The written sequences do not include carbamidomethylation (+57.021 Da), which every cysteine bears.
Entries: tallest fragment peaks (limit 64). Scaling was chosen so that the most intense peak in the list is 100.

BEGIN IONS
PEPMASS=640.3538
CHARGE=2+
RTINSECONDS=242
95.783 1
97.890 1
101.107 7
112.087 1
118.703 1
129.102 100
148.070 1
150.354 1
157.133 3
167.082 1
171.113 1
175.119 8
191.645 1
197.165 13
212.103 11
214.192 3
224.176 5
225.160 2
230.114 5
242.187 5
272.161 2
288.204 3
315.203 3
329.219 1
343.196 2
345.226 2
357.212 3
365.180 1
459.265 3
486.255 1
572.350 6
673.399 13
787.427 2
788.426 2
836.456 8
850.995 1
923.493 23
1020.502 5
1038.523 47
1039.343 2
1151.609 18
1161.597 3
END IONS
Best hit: KIDSYTINLGR
Reliability: near certain, 99%
PTMs: none
Chemical formula: C56H94N16O18
Monoisotopic mass: 1278.6932 Da
Error: -0.1 ppm
Share of listed intensity explained: 50%
Cleavages seen: 9 of 10
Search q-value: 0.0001
Source protein: NADH-quinone oxidoreductase subunit I (nuoI, O25858)
Taxon: Helicobacter pylori
Precursor neutral mass: 1278.693 Da
Ions assigned: 101.107 -> a1, 112.087 -> R-NH3 immonium, 171.113 -> int. LG, 175.119 -> y1, 214.192 -> a2, 224.176 -> b2-H2O, 225.160 -> b2-NH3, 242.187 -> b2, 329.219 -> a3, 345.226 -> y3, 357.212 -> b3, 459.265 -> y4, 572.350 -> y5, 673.399 -> y6, 836.456 -> y7, 923.493 -> y8, 1020.502 -> y9-H2O, 1038.523 -> y9, 1151.609 -> y10

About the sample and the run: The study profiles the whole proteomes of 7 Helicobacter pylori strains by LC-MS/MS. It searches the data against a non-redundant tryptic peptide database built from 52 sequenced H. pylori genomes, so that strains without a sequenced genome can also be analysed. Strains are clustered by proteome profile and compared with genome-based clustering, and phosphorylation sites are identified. The sample: organism: Helicobacter pylori. Digested with trypsin.